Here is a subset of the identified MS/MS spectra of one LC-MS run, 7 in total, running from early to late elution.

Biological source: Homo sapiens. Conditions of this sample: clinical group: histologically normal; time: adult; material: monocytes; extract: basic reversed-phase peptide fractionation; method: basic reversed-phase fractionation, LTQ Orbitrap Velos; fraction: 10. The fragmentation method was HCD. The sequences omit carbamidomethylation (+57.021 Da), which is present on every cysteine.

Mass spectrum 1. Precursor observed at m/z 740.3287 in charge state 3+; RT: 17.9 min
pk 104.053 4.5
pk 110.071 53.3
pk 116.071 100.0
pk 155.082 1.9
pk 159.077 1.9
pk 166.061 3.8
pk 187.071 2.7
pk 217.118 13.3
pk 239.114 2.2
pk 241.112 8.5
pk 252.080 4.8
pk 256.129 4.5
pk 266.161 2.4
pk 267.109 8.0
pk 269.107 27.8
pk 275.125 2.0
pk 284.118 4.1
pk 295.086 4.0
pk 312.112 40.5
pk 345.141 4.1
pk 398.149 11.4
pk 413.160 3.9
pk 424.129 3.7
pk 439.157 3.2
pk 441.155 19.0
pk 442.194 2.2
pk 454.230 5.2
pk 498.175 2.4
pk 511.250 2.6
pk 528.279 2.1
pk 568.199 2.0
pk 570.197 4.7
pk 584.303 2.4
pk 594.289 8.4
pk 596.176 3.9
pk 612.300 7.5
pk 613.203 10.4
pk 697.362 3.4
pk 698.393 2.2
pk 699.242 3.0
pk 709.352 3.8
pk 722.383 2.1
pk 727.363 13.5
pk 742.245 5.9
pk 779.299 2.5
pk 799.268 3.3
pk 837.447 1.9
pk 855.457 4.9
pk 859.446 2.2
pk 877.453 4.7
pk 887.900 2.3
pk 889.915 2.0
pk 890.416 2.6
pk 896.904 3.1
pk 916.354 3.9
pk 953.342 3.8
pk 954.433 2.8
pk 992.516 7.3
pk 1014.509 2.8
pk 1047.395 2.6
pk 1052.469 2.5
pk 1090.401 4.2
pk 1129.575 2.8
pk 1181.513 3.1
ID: [Carbamyl]-MHEGDEGPGHHHKPGLGEGTP, 0.99
Annotated peaks:
pk 104.053 4.5 immonium M
pk 110.071 53.3 immonium H
pk 116.071 100.0 y1
pk 155.082 1.9 internal-GP
pk 159.077 1.9 internal-GT
pk 166.061 3.8 unknown
pk 187.071 2.7 internal-EG
pk 217.118 13.3 y2
pk 239.114 2.2 internal-HE-CO
pk 241.112 8.5 unknown
pk 252.080 4.8 unknown
pk 256.129 4.5 y3-H2O
pk 266.161 2.4 internal-HK
pk 267.109 8.0 internal-HE
pk 269.107 27.8 unknown
pk 275.125 2.0 internal-HH
pk 284.118 4.1 a2
pk 295.086 4.0 unknown
pk 312.112 40.5 b2
pk 345.141 4.1 internal-GEGT
pk 398.149 11.4 unknown
pk 413.160 3.9 a3
pk 424.129 3.7 unknown
pk 439.157 3.2 internal-HEGD
pk 441.155 19.0 b3
pk 442.194 2.2 y5-H2O
pk 454.230 5.2 internal-PGLGE
pk 498.175 2.4 b4
pk 511.250 2.6 internal-PGLGEG
pk 528.279 2.1 unknown
pk 568.199 2.0 unknown
pk 570.197 4.7 unknown
pk 584.303 2.4 unknown
pk 594.289 8.4 unknown
pk 596.176 3.9 unknown
pk 612.300 7.5 y7-H2O
pk 613.203 10.4 b5
pk 697.362 3.4 unknown
pk 698.393 2.2 unknown
pk 699.242 3.0 unknown
pk 709.352 3.8 y8-H2O
pk 722.383 2.1 unknown
pk 727.363 13.5 y8
pk 742.245 5.9 b6
pk 779.299 2.5 unknown
pk 799.268 3.3 b7
pk 837.447 1.9 y9-H2O
pk 855.457 4.9 y9
pk 859.446 2.2 unknown
pk 877.453 4.7 unknown
pk 887.900 2.3 unknown
pk 889.915 2.0 y18 2+
pk 890.416 2.6 y18 2+ iso1
pk 896.904 3.1 unknown
pk 916.354 3.9 unknown
pk 953.342 3.8 b9
pk 954.433 2.8 y19 2+
pk 992.516 7.3 y10
pk 1014.509 2.8 unknown
pk 1047.395 2.6 unknown
pk 1052.469 2.5 unknown
pk 1090.401 4.2 b10
pk 1129.575 2.8 y11
pk 1181.513 3.1 unknown

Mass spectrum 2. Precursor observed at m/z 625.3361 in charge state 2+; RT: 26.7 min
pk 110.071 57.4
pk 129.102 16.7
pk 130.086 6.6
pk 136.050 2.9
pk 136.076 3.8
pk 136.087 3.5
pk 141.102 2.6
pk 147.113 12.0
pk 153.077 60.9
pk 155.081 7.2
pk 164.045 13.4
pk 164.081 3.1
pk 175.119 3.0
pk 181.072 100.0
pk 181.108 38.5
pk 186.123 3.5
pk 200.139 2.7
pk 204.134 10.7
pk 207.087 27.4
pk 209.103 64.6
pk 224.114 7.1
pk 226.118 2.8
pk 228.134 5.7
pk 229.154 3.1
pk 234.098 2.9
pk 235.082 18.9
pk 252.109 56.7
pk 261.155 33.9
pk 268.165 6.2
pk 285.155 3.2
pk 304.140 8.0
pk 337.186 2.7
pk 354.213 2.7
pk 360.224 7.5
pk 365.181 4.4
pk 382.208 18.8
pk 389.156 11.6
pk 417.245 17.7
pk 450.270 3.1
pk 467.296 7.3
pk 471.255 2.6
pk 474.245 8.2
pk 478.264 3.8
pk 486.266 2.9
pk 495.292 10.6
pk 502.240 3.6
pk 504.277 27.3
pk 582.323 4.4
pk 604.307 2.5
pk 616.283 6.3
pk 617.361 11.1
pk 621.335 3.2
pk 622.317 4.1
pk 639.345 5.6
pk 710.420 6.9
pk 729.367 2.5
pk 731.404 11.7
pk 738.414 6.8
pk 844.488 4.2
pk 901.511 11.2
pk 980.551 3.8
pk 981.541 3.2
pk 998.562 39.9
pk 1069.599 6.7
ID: [Carbamyl]-HAPGLNLSGVGGK, 0.99
Annotated peaks:
pk 110.071 57.4 immonium H
pk 129.102 16.7 y1-H2O
pk 130.086 6.6 y1-NH3
pk 136.050 2.9 unknown
pk 136.076 3.8 unknown
pk 136.087 3.5 unknown
pk 141.102 2.6 unknown
pk 147.113 12.0 y1
pk 153.077 60.9 a1
pk 155.081 7.2 internal-PG
pk 164.045 13.4 unknown
pk 164.081 3.1 unknown
pk 175.119 3.0 unknown
pk 181.072 100.0 b1
pk 181.108 38.5 unknown
pk 186.123 3.5 y2-H2O
pk 200.139 2.7 internal-LN-CO
pk 204.134 10.7 y2
pk 207.087 27.4 unknown
pk 209.103 64.6 unknown
pk 224.114 7.1 a2
pk 226.118 2.8 internal-APG
pk 228.134 5.7 internal-LN
pk 229.154 3.1 unknown
pk 234.098 2.9 b2-H2O
pk 235.082 18.9 unknown
pk 252.109 56.7 b2
pk 261.155 33.9 y3
pk 268.165 6.2 internal-PGL
pk 285.155 3.2 internal-GLN
pk 304.140 8.0 unknown
pk 337.186 2.7 unknown
pk 354.213 2.7 unknown
pk 360.224 7.5 y4
pk 365.181 4.4 unknown
pk 382.208 18.8 internal-PGLN
pk 389.156 11.6 unknown
pk 417.245 17.7 y5
pk 450.270 3.1 unknown
pk 467.296 7.3 unknown
pk 471.255 2.6 unknown
pk 474.245 8.2 unknown
pk 478.264 3.8 unknown
pk 486.266 2.9 y6-H2O
pk 495.292 10.6 internal-PGLNL
pk 502.240 3.6 unknown
pk 504.277 27.3 y6
pk 582.323 4.4 internal-PGLNLS
pk 604.307 2.5 unknown
pk 616.283 6.3 b6-NH3
pk 617.361 11.1 y7
pk 621.335 3.2 unknown
pk 622.317 4.1 unknown
pk 639.345 5.6 unknown
pk 710.420 6.9 unknown
pk 729.367 2.5 b7-NH3
pk 731.404 11.7 y8
pk 738.414 6.8 unknown
pk 844.488 4.2 y9
pk 901.511 11.2 y10
pk 980.551 3.8 y11-H2O
pk 981.541 3.2 y11-NH3
pk 998.562 39.9 y11
pk 1069.599 6.7 y12

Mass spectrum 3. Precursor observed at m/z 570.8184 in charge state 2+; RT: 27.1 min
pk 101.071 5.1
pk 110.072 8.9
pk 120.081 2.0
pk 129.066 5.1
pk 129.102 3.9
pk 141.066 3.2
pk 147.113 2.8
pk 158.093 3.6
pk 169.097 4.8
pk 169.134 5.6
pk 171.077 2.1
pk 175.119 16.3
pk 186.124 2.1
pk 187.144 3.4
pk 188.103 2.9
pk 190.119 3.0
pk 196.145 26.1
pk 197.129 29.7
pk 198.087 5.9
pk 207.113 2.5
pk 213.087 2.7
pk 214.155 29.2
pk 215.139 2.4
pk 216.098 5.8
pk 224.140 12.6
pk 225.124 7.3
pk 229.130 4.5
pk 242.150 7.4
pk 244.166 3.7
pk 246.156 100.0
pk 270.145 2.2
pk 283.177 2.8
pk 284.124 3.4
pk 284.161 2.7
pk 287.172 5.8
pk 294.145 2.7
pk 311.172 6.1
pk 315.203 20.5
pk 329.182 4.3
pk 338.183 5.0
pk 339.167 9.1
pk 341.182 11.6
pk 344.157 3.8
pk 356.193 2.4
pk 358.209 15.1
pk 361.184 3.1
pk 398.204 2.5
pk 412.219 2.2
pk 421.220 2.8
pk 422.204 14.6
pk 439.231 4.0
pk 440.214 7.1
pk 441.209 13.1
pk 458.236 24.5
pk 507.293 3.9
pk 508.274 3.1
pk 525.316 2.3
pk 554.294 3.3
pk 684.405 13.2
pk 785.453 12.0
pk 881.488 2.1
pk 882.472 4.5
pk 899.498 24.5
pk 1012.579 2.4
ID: QLNTILPDAR, 0.90
Annotated peaks:
pk 101.071 5.1 a1
pk 110.072 8.9 unknown
pk 120.081 2.0 unknown
pk 129.066 5.1 unknown
pk 129.102 3.9 unknown
pk 141.066 3.2 unknown
pk 147.113 2.8 unknown
pk 158.093 3.6 y1-NH3
pk 169.097 4.8 unknown
pk 169.134 5.6 unknown
pk 171.077 2.1 unknown
pk 175.119 16.3 y1
pk 186.124 2.1 unknown
pk 187.144 3.4 internal-TI-CO
pk 188.103 2.9 internal-NT-CO
pk 190.119 3.0 unknown
pk 196.145 26.1 unknown
pk 197.129 29.7 internal-TI-H2O
pk 198.087 5.9 internal-NT-H2O
pk 207.113 2.5 unknown
pk 213.087 2.7 internal-PD
pk 214.155 29.2 a2
pk 215.139 2.4 internal-TI
pk 216.098 5.8 internal-NT
pk 224.140 12.6 b2-H2O
pk 225.124 7.3 b2-NH3
pk 229.130 4.5 y2-NH3
pk 242.150 7.4 b2
pk 244.166 3.7 unknown
pk 246.156 100.0 y2
pk 270.145 2.2 unknown
pk 283.177 2.8 unknown
pk 284.124 3.4 internal-PDA
pk 284.161 2.7 unknown
pk 287.172 5.8 unknown
pk 294.145 2.7 unknown
pk 311.172 6.1 internal-LNT-H2O
pk 315.203 20.5 unknown
pk 329.182 4.3 internal-LNT
pk 338.183 5.0 b3-H2O
pk 339.167 9.1 b3-NH3
pk 341.182 11.6 unknown
pk 344.157 3.8 y3-NH3
pk 356.193 2.4 b3
pk 358.209 15.1 unknown
pk 361.184 3.1 y3
pk 398.204 2.5 unknown
pk 412.219 2.2 unknown
pk 421.220 2.8 unknown
pk 422.204 14.6 unknown
pk 439.231 4.0 b4-H2O
pk 440.214 7.1 b4-NH3
pk 441.209 13.1 y4-NH3
pk 458.236 24.5 y4
pk 507.293 3.9 unknown
pk 508.274 3.1 unknown
pk 525.316 2.3 unknown
pk 554.294 3.3 y5-NH3
pk 684.405 13.2 y6
pk 785.453 12.0 y7
pk 881.488 2.1 y8-H2O
pk 882.472 4.5 y8-NH3
pk 899.498 24.5 y8
pk 1012.579 2.4 y9

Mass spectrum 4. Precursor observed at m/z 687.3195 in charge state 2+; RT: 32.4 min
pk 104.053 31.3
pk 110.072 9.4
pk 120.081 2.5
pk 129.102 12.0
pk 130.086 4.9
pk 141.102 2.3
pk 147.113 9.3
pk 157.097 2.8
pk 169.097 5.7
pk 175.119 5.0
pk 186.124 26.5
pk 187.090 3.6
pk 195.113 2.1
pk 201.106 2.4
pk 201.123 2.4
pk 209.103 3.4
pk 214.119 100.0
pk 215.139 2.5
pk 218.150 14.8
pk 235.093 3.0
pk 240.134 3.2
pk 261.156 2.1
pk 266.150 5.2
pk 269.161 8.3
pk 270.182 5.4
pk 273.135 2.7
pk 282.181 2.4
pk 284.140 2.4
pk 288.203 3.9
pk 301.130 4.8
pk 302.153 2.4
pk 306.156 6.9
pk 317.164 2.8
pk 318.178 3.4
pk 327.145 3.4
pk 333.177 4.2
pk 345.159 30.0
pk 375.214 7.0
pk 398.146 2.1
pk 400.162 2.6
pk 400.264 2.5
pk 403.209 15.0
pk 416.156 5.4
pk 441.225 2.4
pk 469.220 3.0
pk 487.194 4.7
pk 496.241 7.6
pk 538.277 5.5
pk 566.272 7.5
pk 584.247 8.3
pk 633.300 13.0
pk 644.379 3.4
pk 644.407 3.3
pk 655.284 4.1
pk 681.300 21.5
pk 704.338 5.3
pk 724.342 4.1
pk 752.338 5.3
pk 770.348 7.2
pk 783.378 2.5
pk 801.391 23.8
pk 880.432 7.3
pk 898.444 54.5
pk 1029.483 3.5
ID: [Carbamyl]-GLMMPPAHYDAK, 0.99
Annotated peaks:
pk 104.053 31.3 immonium M
pk 110.072 9.4 immonium H
pk 120.081 2.5 unknown
pk 129.102 12.0 y1-H2O
pk 130.086 4.9 y1-NH3
pk 141.102 2.3 internal-PA-CO
pk 147.113 9.3 y1
pk 157.097 2.8 unknown
pk 169.097 5.7 internal-PA
pk 175.119 5.0 unknown
pk 186.124 26.5 a2
pk 187.090 3.6 unknown
pk 195.113 2.1 internal-PP
pk 201.106 2.4 unknown
pk 201.123 2.4 y2-NH3
pk 209.103 3.4 internal-AH
pk 214.119 100.0 b2
pk 215.139 2.5 unknown
pk 218.150 14.8 y2
pk 235.093 3.0 unknown
pk 240.134 3.2 unknown
pk 261.156 2.1 unknown
pk 266.150 5.2 internal-PPA
pk 269.161 8.3 unknown
pk 270.182 5.4 unknown
pk 273.135 2.7 internal-HY-CO
pk 282.181 2.4 unknown
pk 284.140 2.4 unknown
pk 288.203 3.9 unknown
pk 301.130 4.8 internal-HY
pk 302.153 2.4 unknown
pk 306.156 6.9 internal-PAH
pk 317.164 2.8 a3
pk 318.178 3.4 unknown
pk 327.145 3.4 b3-H2O
pk 333.177 4.2 y3
pk 345.159 30.0 b3
pk 375.214 7.0 unknown
pk 398.146 2.1 unknown
pk 400.162 2.6 unknown
pk 400.264 2.5 unknown
pk 403.209 15.0 internal-PPAH
pk 416.156 5.4 internal-HYD
pk 441.225 2.4 unknown
pk 469.220 3.0 internal-PAHY
pk 487.194 4.7 internal-AHYD
pk 496.241 7.6 y4
pk 538.277 5.5 unknown
pk 566.272 7.5 internal-PPAHY
pk 584.247 8.3 internal-PAHYD
pk 633.300 13.0 y5
pk 644.379 3.4 unknown
pk 644.407 3.3 unknown
pk 655.284 4.1 internal-PAHYDA
pk 681.300 21.5 internal-PPAHYD
pk 704.338 5.3 y6
pk 724.342 4.1 unknown
pk 752.338 5.3 unknown
pk 770.348 7.2 unknown
pk 783.378 2.5 y7-H2O
pk 801.391 23.8 y7
pk 880.432 7.3 y8-H2O
pk 898.444 54.5 y8
pk 1029.483 3.5 y9

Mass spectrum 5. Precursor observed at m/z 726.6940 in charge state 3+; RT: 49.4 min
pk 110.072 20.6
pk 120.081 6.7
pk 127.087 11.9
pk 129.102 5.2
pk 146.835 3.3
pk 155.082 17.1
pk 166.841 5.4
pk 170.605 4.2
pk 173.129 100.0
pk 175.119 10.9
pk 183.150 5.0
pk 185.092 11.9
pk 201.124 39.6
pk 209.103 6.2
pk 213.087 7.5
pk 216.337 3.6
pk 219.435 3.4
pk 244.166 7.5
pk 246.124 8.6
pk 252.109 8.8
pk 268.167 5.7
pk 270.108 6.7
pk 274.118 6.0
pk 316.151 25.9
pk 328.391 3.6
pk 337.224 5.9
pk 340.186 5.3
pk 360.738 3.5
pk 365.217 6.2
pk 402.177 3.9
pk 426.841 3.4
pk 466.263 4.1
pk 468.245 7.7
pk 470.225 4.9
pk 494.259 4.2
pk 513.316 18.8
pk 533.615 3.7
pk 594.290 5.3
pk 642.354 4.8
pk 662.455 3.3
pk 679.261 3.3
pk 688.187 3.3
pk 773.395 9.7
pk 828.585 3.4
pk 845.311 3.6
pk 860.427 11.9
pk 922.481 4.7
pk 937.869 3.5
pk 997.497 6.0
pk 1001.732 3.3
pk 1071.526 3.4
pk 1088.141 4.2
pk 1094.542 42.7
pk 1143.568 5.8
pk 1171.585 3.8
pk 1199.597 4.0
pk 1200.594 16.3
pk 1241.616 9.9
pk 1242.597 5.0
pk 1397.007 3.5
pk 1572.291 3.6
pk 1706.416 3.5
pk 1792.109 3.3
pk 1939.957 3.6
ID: SLDPGPLEQFPHSMEPQLR, 0.99
Annotated peaks:
pk 110.072 20.6 immonium H
pk 120.081 6.7 immonium F
pk 127.087 11.9 internal-PG-CO
pk 129.102 5.2 unknown
pk 146.835 3.3 unknown
pk 155.082 17.1 internal-PG
pk 166.841 5.4 unknown
pk 170.605 4.2 unknown
pk 173.129 100.0 a2
pk 175.119 10.9 y1
pk 183.150 5.0 unknown
pk 185.092 11.9 internal-DP-CO
pk 201.124 39.6 b2
pk 209.103 6.2 unknown
pk 213.087 7.5 internal-DP
pk 216.337 3.6 unknown
pk 219.435 3.4 unknown
pk 244.166 7.5 unknown
pk 246.124 8.6 unknown
pk 252.109 8.8 unknown
pk 268.167 5.7 internal-GPL
pk 270.108 6.7 internal-DPG
pk 274.118 6.0 unknown
pk 316.151 25.9 b3
pk 328.391 3.6 unknown
pk 337.224 5.9 unknown
pk 340.186 5.3 internal-PLE
pk 360.738 3.5 unknown
pk 365.217 6.2 internal-PGPL
pk 402.177 3.9 unknown
pk 426.841 3.4 unknown
pk 466.263 4.1 unknown
pk 468.245 7.7 internal-PLEQ
pk 470.225 4.9 b5
pk 494.259 4.2 internal-PGPLE
pk 513.316 18.8 y4
pk 533.615 3.7 unknown
pk 594.290 5.3 unknown
pk 642.354 4.8 y5
pk 662.455 3.3 unknown
pk 679.261 3.3 unknown
pk 688.187 3.3 unknown
pk 773.395 9.7 y6
pk 828.585 3.4 unknown
pk 845.311 3.6 unknown
pk 860.427 11.9 y7
pk 922.481 4.7 unknown
pk 937.869 3.5 unknown
pk 997.497 6.0 y8
pk 1001.732 3.3 unknown
pk 1071.526 3.4 unknown
pk 1088.141 4.2 unknown
pk 1094.542 42.7 y9
pk 1143.568 5.8 unknown
pk 1171.585 3.8 unknown
pk 1199.597 4.0 unknown
pk 1200.594 16.3 unknown
pk 1241.616 9.9 y10
pk 1242.597 5.0 unknown
pk 1397.007 3.5 unknown
pk 1572.291 3.6 unknown
pk 1706.416 3.5 unknown
pk 1792.109 3.3 unknown
pk 1939.957 3.6 unknown

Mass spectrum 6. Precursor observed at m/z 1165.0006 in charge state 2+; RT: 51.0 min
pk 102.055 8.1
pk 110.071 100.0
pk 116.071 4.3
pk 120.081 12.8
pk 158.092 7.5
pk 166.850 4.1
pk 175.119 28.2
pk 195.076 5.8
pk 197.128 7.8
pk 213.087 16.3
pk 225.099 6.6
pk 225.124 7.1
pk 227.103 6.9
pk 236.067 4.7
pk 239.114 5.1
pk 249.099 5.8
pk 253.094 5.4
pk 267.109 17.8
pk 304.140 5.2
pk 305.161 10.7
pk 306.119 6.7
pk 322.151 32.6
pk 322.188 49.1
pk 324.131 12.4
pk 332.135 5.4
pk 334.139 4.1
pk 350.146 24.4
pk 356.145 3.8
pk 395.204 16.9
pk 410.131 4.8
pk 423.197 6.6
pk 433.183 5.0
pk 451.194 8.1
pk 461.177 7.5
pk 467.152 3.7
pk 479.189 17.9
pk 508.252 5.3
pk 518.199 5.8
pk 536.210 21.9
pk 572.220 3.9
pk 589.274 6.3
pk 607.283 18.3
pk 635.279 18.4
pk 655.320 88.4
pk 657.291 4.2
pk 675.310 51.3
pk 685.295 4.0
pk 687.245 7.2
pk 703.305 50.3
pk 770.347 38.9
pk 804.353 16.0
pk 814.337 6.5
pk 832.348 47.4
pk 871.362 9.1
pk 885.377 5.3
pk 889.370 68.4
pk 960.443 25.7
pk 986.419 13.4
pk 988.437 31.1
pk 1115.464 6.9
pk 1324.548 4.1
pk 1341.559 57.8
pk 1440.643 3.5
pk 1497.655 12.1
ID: [Gln->pyro-Glu]-QLEPDHEGVPEETDDFGEFR, 0.98
Annotated peaks:
pk 102.055 8.1 immonium E
pk 110.071 100.0 immonium H
pk 116.071 4.3 unknown
pk 120.081 12.8 immonium F
pk 158.092 7.5 y1-NH3
pk 166.850 4.1 unknown
pk 175.119 28.2 y1
pk 195.076 5.8 unknown
pk 197.128 7.8 a2
pk 213.087 16.3 internal-PD
pk 225.099 6.6 internal-DH-CO
pk 225.124 7.1 b2
pk 227.103 6.9 internal-EP
pk 236.067 4.7 unknown
pk 239.114 5.1 internal-HE-CO
pk 249.099 5.8 internal-HE-H2O
pk 253.094 5.4 internal-DH
pk 267.109 17.8 internal-HE
pk 304.140 5.2 unknown
pk 305.161 10.7 y2-NH3
pk 306.119 6.7 internal-HEG-H2O
pk 322.151 32.6 unknown
pk 322.188 49.1 y2
pk 324.131 12.4 internal-HEG
pk 332.135 5.4 unknown
pk 334.139 4.1 internal-FGE
pk 350.146 24.4 internal-PDH
pk 356.145 3.8 internal-PEE
pk 395.204 16.9 unknown
pk 410.131 4.8 unknown
pk 423.197 6.6 internal-HEGV
pk 433.183 5.0 unknown
pk 451.194 8.1 unknown
pk 461.177 7.5 unknown
pk 467.152 3.7 unknown
pk 479.189 17.9 internal-EPDH
pk 508.252 5.3 y4
pk 518.199 5.8 unknown
pk 536.210 21.9 internal-PDHEG
pk 572.220 3.9 internal-PEETD
pk 589.274 6.3 unknown
pk 607.283 18.3 unknown
pk 635.279 18.4 internal-PDHEGV
pk 655.320 88.4 y5
pk 657.291 4.2 unknown
pk 675.310 51.3 a6
pk 685.295 4.0 b6-H2O
pk 687.245 7.2 internal-PEETDD
pk 703.305 50.3 b6
pk 770.347 38.9 y6
pk 804.353 16.0 a7
pk 814.337 6.5 b7-H2O
pk 832.348 47.4 b7
pk 871.362 9.1 b8-H2O
pk 885.377 5.3 y7
pk 889.370 68.4 b8
pk 960.443 25.7 a9
pk 986.419 13.4 y8
pk 988.437 31.1 b9
pk 1115.464 6.9 y9
pk 1324.548 4.1 unknown
pk 1341.559 57.8 y11
pk 1440.643 3.5 unknown
pk 1497.655 12.1 y13

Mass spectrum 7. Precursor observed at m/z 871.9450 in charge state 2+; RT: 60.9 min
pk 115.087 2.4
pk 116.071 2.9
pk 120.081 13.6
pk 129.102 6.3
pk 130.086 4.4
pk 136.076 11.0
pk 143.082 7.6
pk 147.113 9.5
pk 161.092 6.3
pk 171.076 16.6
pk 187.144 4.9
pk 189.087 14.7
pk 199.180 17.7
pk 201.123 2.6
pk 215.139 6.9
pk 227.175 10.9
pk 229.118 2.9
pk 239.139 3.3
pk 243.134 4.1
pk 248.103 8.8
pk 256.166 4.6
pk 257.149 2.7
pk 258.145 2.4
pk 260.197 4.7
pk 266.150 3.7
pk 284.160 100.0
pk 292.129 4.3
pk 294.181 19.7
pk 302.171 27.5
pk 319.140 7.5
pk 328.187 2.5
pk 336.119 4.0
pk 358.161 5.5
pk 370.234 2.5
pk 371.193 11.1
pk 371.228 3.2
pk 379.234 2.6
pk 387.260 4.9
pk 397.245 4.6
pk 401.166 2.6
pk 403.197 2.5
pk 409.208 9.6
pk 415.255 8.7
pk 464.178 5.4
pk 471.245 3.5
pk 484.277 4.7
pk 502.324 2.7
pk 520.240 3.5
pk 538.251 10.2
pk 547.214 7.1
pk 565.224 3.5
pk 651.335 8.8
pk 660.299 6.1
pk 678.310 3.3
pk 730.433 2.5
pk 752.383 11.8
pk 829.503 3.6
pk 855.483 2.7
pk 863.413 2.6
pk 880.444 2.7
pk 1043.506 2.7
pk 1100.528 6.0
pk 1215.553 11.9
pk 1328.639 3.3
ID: STLLLN[Deamidated]GYQTLEDFK, 0.99
Annotated peaks:
pk 115.087 2.4 unknown
pk 116.071 2.9 unknown
pk 120.081 13.6 immonium F
pk 129.102 6.3 y1-H2O
pk 130.086 4.4 y1-NH3
pk 136.076 11.0 immonium Y
pk 143.082 7.6 unknown
pk 147.113 9.5 y1
pk 161.092 6.3 a2
pk 171.076 16.6 b2-H2O
pk 187.144 4.9 internal-TL-CO
pk 189.087 14.7 b2
pk 199.180 17.7 internal-LL-CO
pk 201.123 2.6 internal-LN[Deamidated]-CO
pk 215.139 6.9 internal-TL
pk 227.175 10.9 internal-LL
pk 229.118 2.9 internal-LN[Deamidated]
pk 239.139 3.3 unknown
pk 243.134 4.1 internal-LE
pk 248.103 8.8 unknown
pk 256.166 4.6 unknown
pk 257.149 2.7 unknown
pk 258.145 2.4 unknown
pk 260.197 4.7 unknown
pk 266.150 3.7 unknown
pk 284.160 100.0 b3-H2O
pk 292.129 4.3 internal-YQ
pk 294.181 19.7 y2
pk 302.171 27.5 b3
pk 319.140 7.5 unknown
pk 328.187 2.5 unknown
pk 336.119 4.0 internal-N[Deamidated]GY
pk 358.161 5.5 internal-LED
pk 370.234 2.5 unknown
pk 371.193 11.1 unknown
pk 371.228 3.2 unknown
pk 379.234 2.6 unknown
pk 387.260 4.9 a4
pk 397.245 4.6 b4-H2O
pk 401.166 2.6 unknown
pk 403.197 2.5 unknown
pk 409.208 9.6 y3
pk 415.255 8.7 b4
pk 464.178 5.4 internal-N[Deamidated]GYQ
pk 471.245 3.5 unknown
pk 484.277 4.7 unknown
pk 502.324 2.7 unknown
pk 520.240 3.5 y4-H2O
pk 538.251 10.2 y4
pk 547.214 7.1 unknown
pk 565.224 3.5 unknown
pk 651.335 8.8 y5
pk 660.299 6.1 unknown
pk 678.310 3.3 unknown
pk 730.433 2.5 unknown
pk 752.383 11.8 y6
pk 829.503 3.6 unknown
pk 855.483 2.7 unknown
pk 863.413 2.6 y7-NH3
pk 880.444 2.7 y7
pk 1043.506 2.7 y8
pk 1100.528 6.0 y9
pk 1215.553 11.9 y10
pk 1328.639 3.3 y11